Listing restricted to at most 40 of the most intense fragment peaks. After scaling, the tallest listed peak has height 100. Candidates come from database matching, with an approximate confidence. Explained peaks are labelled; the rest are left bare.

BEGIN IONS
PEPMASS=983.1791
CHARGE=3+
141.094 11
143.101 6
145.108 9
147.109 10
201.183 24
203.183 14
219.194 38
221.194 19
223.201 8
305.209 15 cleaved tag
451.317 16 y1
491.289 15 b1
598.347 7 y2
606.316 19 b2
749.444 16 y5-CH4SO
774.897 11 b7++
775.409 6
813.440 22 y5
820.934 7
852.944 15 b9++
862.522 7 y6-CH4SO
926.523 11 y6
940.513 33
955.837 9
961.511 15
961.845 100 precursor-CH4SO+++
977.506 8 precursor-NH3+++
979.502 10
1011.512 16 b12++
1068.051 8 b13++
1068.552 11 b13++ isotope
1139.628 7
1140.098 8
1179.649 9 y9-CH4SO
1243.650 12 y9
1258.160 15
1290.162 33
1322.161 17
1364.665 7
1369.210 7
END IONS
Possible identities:
1) [iTRAQ8plex]-WDM[Oxidation]SK[iTRAQ8plex]FEGVSTEIGSAM[Oxidation]K[iTRAQ8plex] (99%)
Chemical formula: C108[13C]21H207N30[15N]3O40S2 | Calculated monoisotopic mass: 2946.5235 Da | Mass error: -2.7 ppm | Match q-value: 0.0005 | Neutral mass: 2946.515 Da

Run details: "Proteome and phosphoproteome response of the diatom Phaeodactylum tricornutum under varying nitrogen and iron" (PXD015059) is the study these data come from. Sample species: Phaeodactylum tricornutum. Experimental condition: material: cells. Digestion of the proteins employed trypsin. Source instrument: LTQ Orbitrap Velos.